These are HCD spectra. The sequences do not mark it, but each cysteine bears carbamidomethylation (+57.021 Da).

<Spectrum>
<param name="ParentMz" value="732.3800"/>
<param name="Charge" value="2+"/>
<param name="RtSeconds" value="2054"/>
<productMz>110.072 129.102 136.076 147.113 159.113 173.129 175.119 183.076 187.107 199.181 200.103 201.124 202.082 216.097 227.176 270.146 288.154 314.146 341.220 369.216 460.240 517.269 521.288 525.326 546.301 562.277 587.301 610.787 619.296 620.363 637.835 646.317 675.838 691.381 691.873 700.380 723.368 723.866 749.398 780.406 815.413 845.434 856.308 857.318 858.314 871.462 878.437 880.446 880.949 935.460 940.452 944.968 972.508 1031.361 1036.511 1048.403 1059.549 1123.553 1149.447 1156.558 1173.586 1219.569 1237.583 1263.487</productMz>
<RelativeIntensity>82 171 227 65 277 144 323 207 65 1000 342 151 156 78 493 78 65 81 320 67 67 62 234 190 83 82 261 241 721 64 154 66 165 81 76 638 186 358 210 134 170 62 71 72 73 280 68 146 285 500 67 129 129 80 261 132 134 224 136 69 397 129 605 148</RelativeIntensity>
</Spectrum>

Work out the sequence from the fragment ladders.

Precursor m/z = 732.3800, charge = 2+, neutral mass = 1462.745 Da.

The y ions, taken from the C-terminus, build up from water plus a proton (19.018):
y1 147.113: +128.095 = K
y(n) 521.288: +374.175 = an open gap
y(n) 620.363: +99.075 = V
y(n) 749.398: +129.035 = E
y(n) 878.437: +129.039 = E
y(n) 935.460: +57.023 = G
y(n) 1036.511: +101.051 = T
y(n) 1123.553: +87.042 = S
y(n) 1237.583: +114.030 = N
MH+ - last y ion: 226.17 = tentatively L/I + L/I

b series (read from the N-terminus; start 1.007, a proton):
b2 227.176: +226.169 = tentatively L/I + L/I
b3 341.220: +114.044 = N

What the steps support is (226.169 Da)NSTGEEV(374.175 Da)K; they leave the rest open.

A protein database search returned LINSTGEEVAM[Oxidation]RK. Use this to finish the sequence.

The gap of 226.169 is LI, calculated 226.168.
The gap of 374.175 is AM[Oxidation]R, calculated 374.174.
The peptide's calculated mass is 1462.745 Da.

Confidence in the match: secure
Ions assigned: 129.102 (y1-H2O), 147.113 (y1), 199.181 (a2), 202.082 (internal-NS), 227.176 (b2), 341.220 (b3), 521.288 (y4), 562.277 (y10(2+)), 587.301 (y11-CH4SO(2+)), 610.787 (y11-NH3(2+)), 619.296 (y11(2+)), 620.363 (y5), 675.838 (y12(2+)), 700.380 (precursor-CH4SO(2+)), 723.368 (precursor-H2O(2+)), 723.866 (precursor-NH3(2+)), 749.398 (y6), 871.462 (y8-CH4SO), 878.437 (y7), 935.460 (y8), 972.508 (y9-CH4SO), 1036.511 (y9), 1059.549 (y10-CH4SO), 1123.553 (y10), 1173.586 (y11-CH4SO), 1219.569 (y11-H2O), 1237.583 (y11)